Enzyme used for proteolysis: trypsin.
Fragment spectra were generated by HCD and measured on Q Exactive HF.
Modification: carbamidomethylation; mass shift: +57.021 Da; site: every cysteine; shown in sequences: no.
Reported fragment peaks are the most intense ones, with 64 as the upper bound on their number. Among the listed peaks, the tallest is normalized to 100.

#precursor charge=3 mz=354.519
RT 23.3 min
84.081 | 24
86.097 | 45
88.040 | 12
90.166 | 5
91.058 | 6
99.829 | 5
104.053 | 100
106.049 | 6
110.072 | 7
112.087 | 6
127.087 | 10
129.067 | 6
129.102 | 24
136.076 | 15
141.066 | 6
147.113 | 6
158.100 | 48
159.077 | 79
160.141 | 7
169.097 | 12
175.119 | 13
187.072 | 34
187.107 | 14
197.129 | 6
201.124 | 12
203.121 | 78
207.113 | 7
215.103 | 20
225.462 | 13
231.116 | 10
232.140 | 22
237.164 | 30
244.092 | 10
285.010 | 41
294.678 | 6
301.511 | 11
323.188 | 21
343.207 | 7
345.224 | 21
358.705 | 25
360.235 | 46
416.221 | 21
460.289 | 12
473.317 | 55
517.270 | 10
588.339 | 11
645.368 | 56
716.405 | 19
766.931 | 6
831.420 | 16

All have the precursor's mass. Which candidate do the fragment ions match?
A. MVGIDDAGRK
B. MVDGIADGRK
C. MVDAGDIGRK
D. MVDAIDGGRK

Chosen: C (MVDAGDIGRK).

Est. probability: 0.99
Assignments:
  104.053 imm. M
  159.077 internal-DA-CO
  203.121 a2
  645.368 y6
  473.317 y4
  360.235 y3
  86.097 imm. L/I
  187.072 internal-DA
  237.164 y4++
  358.705 y7++
  84.081 imm. K-NH3
  129.102 y1-H2O
  323.188 y6++
  416.221 y8++
  215.103 internal-VD
  716.405 y7
  187.107 internal-VD-CO
  88.040 imm. D
  588.339 y5
  244.092 internal-DAG
  231.116 b2
  343.207 y3-NH3
  129.067 internal-AG
  147.113 y1
  112.087 imm. R-NH3
  294.678 y5++